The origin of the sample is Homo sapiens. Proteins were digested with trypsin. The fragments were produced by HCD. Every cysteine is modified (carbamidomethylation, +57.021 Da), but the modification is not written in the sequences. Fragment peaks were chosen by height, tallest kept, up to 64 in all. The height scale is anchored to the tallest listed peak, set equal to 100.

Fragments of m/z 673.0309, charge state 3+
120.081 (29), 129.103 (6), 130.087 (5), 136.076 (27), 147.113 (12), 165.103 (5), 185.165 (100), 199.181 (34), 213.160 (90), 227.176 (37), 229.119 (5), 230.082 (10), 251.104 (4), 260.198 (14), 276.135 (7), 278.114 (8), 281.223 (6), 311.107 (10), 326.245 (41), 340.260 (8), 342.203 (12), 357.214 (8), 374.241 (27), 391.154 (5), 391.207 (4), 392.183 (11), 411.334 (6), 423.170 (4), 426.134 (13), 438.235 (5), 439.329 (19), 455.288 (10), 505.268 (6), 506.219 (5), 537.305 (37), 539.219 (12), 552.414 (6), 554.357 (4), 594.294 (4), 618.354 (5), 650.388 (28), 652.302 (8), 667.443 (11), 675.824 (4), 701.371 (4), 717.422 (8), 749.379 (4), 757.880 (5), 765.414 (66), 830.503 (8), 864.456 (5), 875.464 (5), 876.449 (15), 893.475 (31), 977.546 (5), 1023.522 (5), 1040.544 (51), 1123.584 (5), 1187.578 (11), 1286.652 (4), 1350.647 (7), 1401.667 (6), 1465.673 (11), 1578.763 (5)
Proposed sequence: IVILLDYM[+15.9949]FQDLYNLK
Confidence in the match: very strong
PTMs: oxidation on M8
Explained intensity: 92%
Backbone bonds with an ion: 14 of 15
Protein match: Leucine-rich repeat and immunoglobulin-like domain-containing nogo receptor-interacting protein 1 (LINGO1, Q96FE5)
Residues: 155-170
Taxon: Homo sapiens
Peak assignments: {"120.081": "imm. F", "129.103": "y1-H2O", "130.087": "y1-NH3", "136.076": "imm. Y", "147.113": "y1", "185.165": "a2", "199.181": "int. IL-CO", "213.160": "b2", "227.176": "int. IL", "229.119": "int. LD", "260.198": "y2", "276.135": "int. FQ", "278.114": "int. YN", "311.107": "int. YM[+15.9949]", "326.245": "b3", "340.260": "int. ILL", "342.203": "int. LLD", "357.214": "y3-NH3", "374.241": "y3", "392.183": "int. LDY", "411.334": "a4", "423.170": "int. M[+15.9949]FQ", "426.134": "int. DYM[+15.9949]", "438.235": "y7-H2O^2", "439.329": "b4", "455.288": "int. ILLD", "505.268": "int. LLDY", "537.305": "y4", "539.219": "int. LDYM[+15.9949]", "552.414": "b5", "594.294": "y9^2", "650.388": "y5", "667.443": "b6", "675.824": "y10^2", "765.414": "y6", "830.503": "b7", "875.464": "y7-H2O", "876.449": "y7-NH3", "893.475": "y7", "977.546": "b8", "1023.522": "y8-NH3", "1040.544": "y8", "1123.584": "y9-CH4SO", "1187.578": "y9", "1286.652": "y10-CH4SO", "1350.647": "y10", "1401.667": "y11-CH4SO", "1465.673": "y11", "1578.763": "y12"}